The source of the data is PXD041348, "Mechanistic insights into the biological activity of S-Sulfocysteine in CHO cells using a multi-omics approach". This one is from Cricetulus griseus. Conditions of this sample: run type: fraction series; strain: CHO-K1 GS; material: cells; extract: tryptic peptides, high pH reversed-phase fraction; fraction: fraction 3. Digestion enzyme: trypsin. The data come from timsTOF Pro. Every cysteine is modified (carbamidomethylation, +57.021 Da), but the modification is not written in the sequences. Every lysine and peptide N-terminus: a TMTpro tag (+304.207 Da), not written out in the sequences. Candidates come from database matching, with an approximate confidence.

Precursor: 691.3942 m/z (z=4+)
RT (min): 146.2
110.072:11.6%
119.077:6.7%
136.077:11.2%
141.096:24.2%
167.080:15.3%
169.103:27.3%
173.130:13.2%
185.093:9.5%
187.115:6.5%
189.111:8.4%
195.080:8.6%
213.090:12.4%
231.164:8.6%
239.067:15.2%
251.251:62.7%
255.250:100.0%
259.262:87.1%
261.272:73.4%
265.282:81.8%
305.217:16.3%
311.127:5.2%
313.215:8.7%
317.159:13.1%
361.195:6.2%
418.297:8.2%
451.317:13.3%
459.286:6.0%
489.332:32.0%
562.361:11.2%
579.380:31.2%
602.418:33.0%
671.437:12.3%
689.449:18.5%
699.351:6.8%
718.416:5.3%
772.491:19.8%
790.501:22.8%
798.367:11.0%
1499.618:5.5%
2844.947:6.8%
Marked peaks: 451.317 (y1); 579.380 (y2); 418.297 (b1); 489.332 (b2); 602.418 (b3); 689.449 (b4); 790.501 (b5); 562.361 (y2-17); 671.437 (b4-18); 772.491 (b5-18)
Plausible peptides:
1. LAISTPDAPATQDGVESLLQK (prob. 0.90)
Modifications: only the fixed ones
Molecular formula: C109[13C]14H206N26[15N]4O40
Mass error: +4.3 ppm
Matched intensity: 23%
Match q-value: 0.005